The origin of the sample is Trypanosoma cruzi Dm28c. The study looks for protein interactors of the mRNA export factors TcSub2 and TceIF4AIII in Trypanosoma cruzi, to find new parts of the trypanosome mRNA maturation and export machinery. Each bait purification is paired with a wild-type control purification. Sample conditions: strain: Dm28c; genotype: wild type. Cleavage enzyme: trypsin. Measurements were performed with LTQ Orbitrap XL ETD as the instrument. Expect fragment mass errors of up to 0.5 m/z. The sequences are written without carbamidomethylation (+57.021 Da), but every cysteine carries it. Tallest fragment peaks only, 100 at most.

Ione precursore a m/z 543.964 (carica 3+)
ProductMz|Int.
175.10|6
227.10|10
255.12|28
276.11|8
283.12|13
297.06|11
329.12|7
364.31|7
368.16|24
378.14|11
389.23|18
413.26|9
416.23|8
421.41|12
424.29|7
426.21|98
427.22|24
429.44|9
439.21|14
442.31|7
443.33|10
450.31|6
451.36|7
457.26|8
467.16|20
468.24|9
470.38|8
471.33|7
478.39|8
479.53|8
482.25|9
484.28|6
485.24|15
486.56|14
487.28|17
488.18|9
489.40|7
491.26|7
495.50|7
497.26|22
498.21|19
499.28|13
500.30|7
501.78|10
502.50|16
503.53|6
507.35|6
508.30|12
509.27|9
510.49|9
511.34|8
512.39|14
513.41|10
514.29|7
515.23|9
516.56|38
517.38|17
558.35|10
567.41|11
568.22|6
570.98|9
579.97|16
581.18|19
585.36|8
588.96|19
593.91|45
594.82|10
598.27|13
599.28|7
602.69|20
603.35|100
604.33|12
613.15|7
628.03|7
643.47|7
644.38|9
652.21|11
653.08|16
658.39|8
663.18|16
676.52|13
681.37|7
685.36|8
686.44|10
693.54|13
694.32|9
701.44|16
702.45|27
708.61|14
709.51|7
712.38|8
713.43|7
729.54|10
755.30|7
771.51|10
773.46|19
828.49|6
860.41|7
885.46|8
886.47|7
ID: KPVVSFIGGM[Oxidation]TAPPGR (confidence 99%)
PTMs: oxidation on M10; Intensity explained: 23%; Cleavages seen: 10 of 15; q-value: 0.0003; From protein: Succinate--CoA ligase [ADP-forming] subunit alpha, mitochondrial (TCDM_08325, V5B829); Precursor neutral mass: 1628.870 Da
Peak identities:
175.10  y1
329.12  y3
424.29  b4
426.21  y4
427.22  y4 iso1
443.33  b9²⁺
497.26  y5
516.56  b10²⁺
567.41  b11²⁺
593.91  b12-H2O²⁺
598.27  y6
658.39  b6
771.51  b7
828.49  b8
885.46  b9